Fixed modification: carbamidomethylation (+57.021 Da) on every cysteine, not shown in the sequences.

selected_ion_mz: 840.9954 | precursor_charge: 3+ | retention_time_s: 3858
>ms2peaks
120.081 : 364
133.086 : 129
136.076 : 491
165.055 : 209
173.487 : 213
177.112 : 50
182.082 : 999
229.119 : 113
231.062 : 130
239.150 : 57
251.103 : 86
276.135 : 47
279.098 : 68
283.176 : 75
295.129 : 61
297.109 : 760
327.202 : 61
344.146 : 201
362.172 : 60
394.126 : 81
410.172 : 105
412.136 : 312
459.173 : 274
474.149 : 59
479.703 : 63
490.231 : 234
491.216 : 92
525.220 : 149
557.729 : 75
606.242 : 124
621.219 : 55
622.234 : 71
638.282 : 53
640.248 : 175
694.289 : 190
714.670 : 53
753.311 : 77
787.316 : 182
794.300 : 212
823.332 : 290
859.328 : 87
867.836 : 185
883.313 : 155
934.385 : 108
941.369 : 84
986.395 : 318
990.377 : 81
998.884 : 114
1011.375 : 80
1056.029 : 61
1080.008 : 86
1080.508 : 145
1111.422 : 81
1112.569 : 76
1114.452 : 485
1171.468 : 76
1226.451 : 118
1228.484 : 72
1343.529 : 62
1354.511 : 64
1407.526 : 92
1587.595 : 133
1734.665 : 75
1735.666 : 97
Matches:
1) VDFQGM[+15.9949]EYQGGDDEFFDLDDY (99%)
Formula: C111H145N23O43S | Error: +2.2 ppm | From protein: Eukaryotic peptide chain release factor subunit 1 (ETF1, P62495) | Position in protein: 417-437 | Taxon: Homo sapiens | Precursor neutral mass: 2519.964 Da
Interpreted peaks: 120.08 imm(F) | 136.08 imm(Y) | 182.08 y1 | 229.12 internal DL | 231.06 internal DD | 276.14 internal FQ | 279.10 y2-H2O | 297.11 y2 | 344.15 internal DLD | 362.17 b3 | 394.13 y3-H2O | 410.17 internal FFD | 412.14 y3 | 459.17 internal DLDD | 490.23 b4 | 491.22 internal FDLD | 525.22 y4 | 622.23 y5-H2O | 640.25 y5 | 694.29 b6 | 787.32 y6 | 823.33 b7 | 934.39 y7 | 986.40 b8 | 1114.45 b9 | 1171.47 b10 | 1343.53 b12 | 1407.53 y12 | 1587.60 b14 | 1734.67 b15 | 1735.67 b15 isotope

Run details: Source species: Homo sapiens. Sample conditions: strain: SH-SY5Y; material: conditioned culture medium (secretome); genotype: wild type; medium: serum-free RPMI. Digest: trypsin. How were the spectra acquired? On Orbitrap Fusion, using HCD.